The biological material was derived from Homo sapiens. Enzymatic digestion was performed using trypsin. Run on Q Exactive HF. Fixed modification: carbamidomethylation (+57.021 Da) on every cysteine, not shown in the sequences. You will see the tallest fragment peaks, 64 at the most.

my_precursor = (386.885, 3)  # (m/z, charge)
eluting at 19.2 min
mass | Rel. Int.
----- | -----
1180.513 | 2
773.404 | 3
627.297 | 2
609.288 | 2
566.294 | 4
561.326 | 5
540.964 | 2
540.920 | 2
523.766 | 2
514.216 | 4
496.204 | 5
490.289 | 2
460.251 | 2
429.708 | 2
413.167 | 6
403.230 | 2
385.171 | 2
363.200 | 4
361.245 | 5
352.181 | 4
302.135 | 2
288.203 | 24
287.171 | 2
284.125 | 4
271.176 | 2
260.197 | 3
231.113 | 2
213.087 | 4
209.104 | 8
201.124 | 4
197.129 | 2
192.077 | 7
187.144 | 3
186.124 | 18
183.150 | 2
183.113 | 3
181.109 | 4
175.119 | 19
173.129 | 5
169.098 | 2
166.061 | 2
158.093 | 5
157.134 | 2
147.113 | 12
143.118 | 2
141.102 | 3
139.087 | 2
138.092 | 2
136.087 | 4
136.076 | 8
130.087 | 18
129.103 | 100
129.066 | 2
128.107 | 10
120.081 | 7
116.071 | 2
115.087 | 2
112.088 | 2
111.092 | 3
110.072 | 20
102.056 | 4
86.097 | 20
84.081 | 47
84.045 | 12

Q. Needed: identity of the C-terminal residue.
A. Lysine [K].

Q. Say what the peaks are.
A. {"129.103": "y1-H2O", "84.081": "imm. K-NH3", "86.097": "imm. L/I", "130.087": "y1-NH3", "84.045": "imm. E-H2O", "147.113": "y1", "173.129": "a2", "361.245": "y3", "561.326": "y5", "201.124": "b2", "102.056": "imm. E", "773.404": "y7", "260.197": "y2", "183.113": "b2-H2O", "490.289": "y4"}

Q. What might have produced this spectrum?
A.
  VTGKPDAETLK (confidence 99%)

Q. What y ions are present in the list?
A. y1, y2, y3, y4, y5 and y7.

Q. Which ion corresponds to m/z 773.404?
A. Peak at m/z 773.404, assigned y7: the last 7 residues (PDAETLK), charge 1+.

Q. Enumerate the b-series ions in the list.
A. b2.